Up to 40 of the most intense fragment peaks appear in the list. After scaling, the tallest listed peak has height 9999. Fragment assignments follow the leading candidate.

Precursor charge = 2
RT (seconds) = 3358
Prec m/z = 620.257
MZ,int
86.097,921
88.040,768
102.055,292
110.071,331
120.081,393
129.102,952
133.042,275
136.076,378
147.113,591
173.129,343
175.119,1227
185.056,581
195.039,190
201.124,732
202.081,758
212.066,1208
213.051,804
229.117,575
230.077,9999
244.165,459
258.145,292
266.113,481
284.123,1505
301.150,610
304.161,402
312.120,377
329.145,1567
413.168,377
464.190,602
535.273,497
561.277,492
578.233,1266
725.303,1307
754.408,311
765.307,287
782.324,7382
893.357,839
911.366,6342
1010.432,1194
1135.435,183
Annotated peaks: y1 +R 175.119, y2 +E 304.161, y3 +C[Carbamidomethyl] 464.190, y4 +N 578.233, y5 +F 725.303, y6 +G 782.324, y7 +E 911.366, y8 +V 1010.432, b2 +DN 230.077, b3 +V 329.145, y7-H2O 893.357, b2-H2O 212.066, b2-NH3 213.051, b3-NH3 312.120, a1 88.040, a2 202.081, a3 301.150, internal-VE-CO 201.124, internal-VE 229.117, E immonium 102.055, F immonium 120.081, C(cam) immonium 133.042
Putative peptide: DNVEGFNC[Carbamidomethyl]ER
Match confidence: 0.99
Modified residues: carbamidomethylation on C8
Formula: C49H74N16O20S
Monoisotopic mass: 1238.4986 Da
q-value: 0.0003

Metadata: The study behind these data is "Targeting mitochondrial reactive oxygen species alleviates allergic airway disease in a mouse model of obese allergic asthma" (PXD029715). The study's record names Bos taurus and Mus musculus. The study tests whether targeting mitochondrial reactive oxygen species with MitoQuinone alleviates house dust mite induced allergic airway disease in lean (low-fat diet) and obese (high-fat diet) mice. Lung lysates were enriched for cysteine-sulfenylated proteins to profile the airway oxidome across the PBS, HDM and HDM plus MitoQ groups in each diet. Conditions of this sample: material: lung tissue; extract: DCP-Bio1 pull-down of cysteine-sulfenylated proteins. Protein cleavage by trypsin. Acquisition was done on Q Exactive Plus.